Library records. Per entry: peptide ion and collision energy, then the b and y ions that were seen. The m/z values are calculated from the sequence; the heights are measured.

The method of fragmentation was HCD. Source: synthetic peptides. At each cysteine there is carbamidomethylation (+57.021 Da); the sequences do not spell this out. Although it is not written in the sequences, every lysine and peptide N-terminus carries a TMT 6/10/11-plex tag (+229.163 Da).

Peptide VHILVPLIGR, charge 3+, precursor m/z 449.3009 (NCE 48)
-----
175.119(140) y1
232.140(60) y2
233.652(110) b2(2+)
290.194(10) b3(2+)
329.239(660) b1
345.224(110) y3
458.309(110) y4
466.298(1000) b2
555.361(210) y5
579.382(110) b3
654.430(20) y6
767.514(10) y7
-----

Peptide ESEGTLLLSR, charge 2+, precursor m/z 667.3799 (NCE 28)
-----
175.119(940) y1
262.151(130) y2
359.213(1000) b1
375.235(120) y3
446.245(180) b2
488.319(100) y4
575.287(580) b3
601.403(100) y5
632.309(110) b4
733.357(340) b5
759.472(600) y7
846.441(640) b6
888.515(170) y8
959.525(780) b7
975.547(740) y9
1072.609(380) b8
1159.641(350) b9
-----

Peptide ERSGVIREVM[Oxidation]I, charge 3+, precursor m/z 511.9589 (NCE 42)
-----
132.102(600) y1
258.161(1000) b2(2+)
279.137(100) y2
301.677(200) b3(2+)
330.187(200) b4(2+)
359.213(300) b1
379.722(750) b5(2+)
436.264(700) b6(2+)
514.314(150) b7(2+)
515.314(100) b2
578.835(250) b8(2+)
602.346(150) b3
628.370(200) b9(2+)
659.367(100) b4
663.349(50) y5
758.436(100) b5
871.520(50) b6
-----

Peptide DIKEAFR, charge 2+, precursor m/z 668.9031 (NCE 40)
-----
175.119(1000) y1
322.187(140) y2
345.197(690) b1
393.224(610) y3
440.266(50) y5(2+)
458.281(190) b2
472.794(330) b4(2+)
496.808(850) y6(2+)
508.313(290) b5(2+)
522.267(100) y4
581.847(190) b6(2+)
815.539(150) b3
879.525(100) y5
944.582(300) b4
992.609(630) y6
1015.619(150) b5
-----

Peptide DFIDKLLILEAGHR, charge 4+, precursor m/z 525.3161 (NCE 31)
-----
175.119(60) y1
220.622(30) y4(2+)
285.143(20) y5(2+)
312.178(20) y2
341.685(100) y6(2+)
345.197(10) b1
369.199(150) y3
398.227(40) y7(2+)
440.236(330) y4
492.266(70) b2
539.321(710) b5(2+)
569.279(500) y5
595.863(920) b6(2+)
605.350(20) b3
652.405(1000) b7(2+)
682.363(470) y6
708.947(610) b8(2+)
720.377(30) b4
765.489(100) b9(2+)
795.447(220) y7
830.010(50) b10(2+)
908.531(40) y8
-----

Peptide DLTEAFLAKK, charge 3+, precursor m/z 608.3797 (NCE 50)
-----
345.197(1000) b1
376.276(350) y1
402.789(10) y3(2+)
458.281(320) b2
532.865(10) y5(2+)
559.329(290) b3
568.384(20) y6(2+)
688.371(670) b4
733.534(60) y2
759.409(550) b5
804.571(80) y3
906.477(250) b6
917.655(30) y4
1019.561(80) b7
1090.598(30) b8
-----

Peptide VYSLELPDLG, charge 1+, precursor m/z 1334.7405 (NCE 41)
-----
329.239(710) b1
401.203(20) y4
492.302(560) b2
579.334(1000) b3
692.418(360) b4
821.461(310) b5
934.545(10) b6
-----

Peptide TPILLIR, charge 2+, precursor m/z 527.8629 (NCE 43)
-----
175.119(1000) y1
288.203(110) y2
331.218(660) b1
362.758(10) y6(2+)
401.287(80) y3
428.271(20) b2
514.371(130) y4
541.355(650) b3
627.455(80) y5
654.439(730) b4
724.508(550) y6
767.523(240) b5
-----